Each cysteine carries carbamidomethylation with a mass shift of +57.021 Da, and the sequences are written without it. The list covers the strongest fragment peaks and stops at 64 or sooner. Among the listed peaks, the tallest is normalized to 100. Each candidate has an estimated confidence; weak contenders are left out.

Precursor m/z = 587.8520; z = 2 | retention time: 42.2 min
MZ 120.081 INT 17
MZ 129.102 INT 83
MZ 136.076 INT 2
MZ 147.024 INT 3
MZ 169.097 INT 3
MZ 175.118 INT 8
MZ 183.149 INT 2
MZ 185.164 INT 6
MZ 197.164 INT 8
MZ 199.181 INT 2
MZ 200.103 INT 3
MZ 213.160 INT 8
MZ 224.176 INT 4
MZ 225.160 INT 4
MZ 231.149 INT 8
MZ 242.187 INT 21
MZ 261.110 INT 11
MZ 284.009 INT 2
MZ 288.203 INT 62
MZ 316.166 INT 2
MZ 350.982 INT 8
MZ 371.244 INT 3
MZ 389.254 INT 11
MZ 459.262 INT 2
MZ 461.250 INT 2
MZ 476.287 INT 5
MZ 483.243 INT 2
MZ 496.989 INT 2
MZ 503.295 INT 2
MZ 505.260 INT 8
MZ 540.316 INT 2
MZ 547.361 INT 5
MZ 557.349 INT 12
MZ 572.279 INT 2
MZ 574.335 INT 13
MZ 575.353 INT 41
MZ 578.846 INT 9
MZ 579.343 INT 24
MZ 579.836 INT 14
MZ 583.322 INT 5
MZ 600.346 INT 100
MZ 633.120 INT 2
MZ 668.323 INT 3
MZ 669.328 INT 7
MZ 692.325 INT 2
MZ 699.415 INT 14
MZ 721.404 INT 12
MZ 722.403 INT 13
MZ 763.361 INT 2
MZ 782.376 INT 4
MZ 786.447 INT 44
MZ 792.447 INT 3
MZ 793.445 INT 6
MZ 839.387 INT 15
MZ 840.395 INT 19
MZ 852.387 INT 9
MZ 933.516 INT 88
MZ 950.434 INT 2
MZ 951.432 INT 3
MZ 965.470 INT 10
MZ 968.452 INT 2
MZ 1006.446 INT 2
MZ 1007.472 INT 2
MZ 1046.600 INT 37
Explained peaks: y5 600.346 | y8 933.516 | y2 288.203 | y7 786.447 | b5 575.353 | y9 1046.600 | precursor-NH3^2 579.343 | b2 242.187 | Imm-F 120.081 | y6 699.415 | b5-H2O 557.349 | b3 389.254 | precursor-H2O^2 578.846 | y1 175.118 | a5 547.361 | b4 476.287 | y5-NH3 583.322 | b2-H2O 224.176 | b2-NH3 225.160 | b3-H2O 371.244 | y4 503.295 | b4-NH3 459.262
Candidate: KLFSVPSQLR (99%)
Modifications: none
Chemical formula: C54H91N15O14
Backbone bonds with an ion: 8 of 9
Species: Homo sapiens
Precursor neutral mass: 1173.689 Da

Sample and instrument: Sample from Homo sapiens. Proteolytic enzyme: trypsin. Fragmentation technique: HCD.